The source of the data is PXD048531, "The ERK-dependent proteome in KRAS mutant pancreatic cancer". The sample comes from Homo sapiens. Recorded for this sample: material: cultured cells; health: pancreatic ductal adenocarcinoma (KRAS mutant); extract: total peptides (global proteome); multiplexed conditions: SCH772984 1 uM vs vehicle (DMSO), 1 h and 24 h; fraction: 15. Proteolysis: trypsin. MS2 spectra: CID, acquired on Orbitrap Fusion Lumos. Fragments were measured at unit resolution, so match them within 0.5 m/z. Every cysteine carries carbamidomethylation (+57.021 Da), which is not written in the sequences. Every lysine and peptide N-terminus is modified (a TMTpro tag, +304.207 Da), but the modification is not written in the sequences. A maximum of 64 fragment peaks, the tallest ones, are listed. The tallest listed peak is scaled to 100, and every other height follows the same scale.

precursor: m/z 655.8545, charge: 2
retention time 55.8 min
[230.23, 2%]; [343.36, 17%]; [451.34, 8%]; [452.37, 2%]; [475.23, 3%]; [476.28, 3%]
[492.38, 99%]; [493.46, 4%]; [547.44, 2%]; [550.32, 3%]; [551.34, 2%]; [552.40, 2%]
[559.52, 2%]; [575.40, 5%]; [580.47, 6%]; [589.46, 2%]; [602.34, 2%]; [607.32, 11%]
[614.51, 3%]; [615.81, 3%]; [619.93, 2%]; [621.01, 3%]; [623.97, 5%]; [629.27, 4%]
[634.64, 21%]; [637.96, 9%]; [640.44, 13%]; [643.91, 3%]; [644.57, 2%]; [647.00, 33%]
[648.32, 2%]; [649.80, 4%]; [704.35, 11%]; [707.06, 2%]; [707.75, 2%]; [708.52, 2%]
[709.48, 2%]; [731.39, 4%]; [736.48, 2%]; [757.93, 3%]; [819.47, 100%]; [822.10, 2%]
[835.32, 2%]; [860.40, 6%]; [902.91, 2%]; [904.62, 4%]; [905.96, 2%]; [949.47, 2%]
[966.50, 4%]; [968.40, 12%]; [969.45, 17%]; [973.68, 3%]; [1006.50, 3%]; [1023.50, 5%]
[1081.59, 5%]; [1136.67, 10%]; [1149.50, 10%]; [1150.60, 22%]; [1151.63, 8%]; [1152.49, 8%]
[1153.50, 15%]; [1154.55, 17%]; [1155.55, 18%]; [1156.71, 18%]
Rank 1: GNVEDFGLR - high, 99%
Chemical formula: C51[13C]7H92N14[15N]2O18
Theoretical neutral mass: 1309.6951 Da
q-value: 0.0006
Protein: Mitoguardin 1 (MIGA1, Q8NAN2)
Protein positions: 308-316
Measured neutral mass: 1309.694 Da
Residues the ladder does not order: G1-N2
Ions assigned: {"492.38": "y4+", "607.32": "y5+", "736.48": "y6+", "476.28": "b2+", "575.40": "b3+", "704.35": "b4+", "819.47": "b5+", "966.50": "b6+", "1023.50": "b7+", "1136.67": "b8+", "589.46": "y5-H2O+", "1006.50": "b7-NH3+", "547.44": "a3+", "647.00": "p-H2O++", "493.46": "y4+ isotope"}